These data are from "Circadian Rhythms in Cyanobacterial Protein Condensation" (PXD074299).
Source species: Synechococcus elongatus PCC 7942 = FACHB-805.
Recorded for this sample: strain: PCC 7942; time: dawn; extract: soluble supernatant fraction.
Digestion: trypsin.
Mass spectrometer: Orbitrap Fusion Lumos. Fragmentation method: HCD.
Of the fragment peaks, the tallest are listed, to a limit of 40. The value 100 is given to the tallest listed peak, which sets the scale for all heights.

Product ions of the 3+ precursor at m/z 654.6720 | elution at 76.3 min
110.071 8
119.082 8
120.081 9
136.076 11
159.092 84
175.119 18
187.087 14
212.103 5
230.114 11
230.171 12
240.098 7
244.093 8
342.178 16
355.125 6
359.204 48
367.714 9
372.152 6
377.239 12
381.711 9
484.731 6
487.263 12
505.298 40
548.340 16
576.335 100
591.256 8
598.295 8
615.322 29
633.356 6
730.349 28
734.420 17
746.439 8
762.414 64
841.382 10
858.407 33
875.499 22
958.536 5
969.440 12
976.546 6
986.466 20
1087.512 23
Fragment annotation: y1 +R (175.12); y3 +PS (359.20); y4 +Q (487.26); y5 +Q (615.32); y6 +D (730.35); y7 +Q (858.41); y8 +Q (986.47); y9 +T (1087.51); b1 +[TMT6plex]-F (377.24); b2 +Q (505.30); b3 +A (576.34); b4 +W (762.41); b5 +L (875.50); b6 +T (976.55); y3-NH3 (342.18); y5-NH3 (598.30); y7-NH3 (841.38); y8-NH3 (969.44); y8-H2O²⁺ (484.73); b6-H2O (958.54); a3 (548.34); a4 (734.42); internal TQ-H2O (212.10); internal TQ (230.11); internal QD (244.09); internal QQD (372.15); Imm-F (120.08); Imm-W (159.09); cleaved tag (230.17)
Leading candidate: [TMT6plex]-FQAWLTQQDQQPSR, probability 99%
PTMs: a TMT 6/10/11-plex tag on the N-terminus; Calculated monoisotopic mass: 1960.9958 Da; Error: -0.8 ppm; Bonds covered: 12 of 13; Measured neutral mass: 1960.994 Da; Order not fixed by the main ion series: P12-S13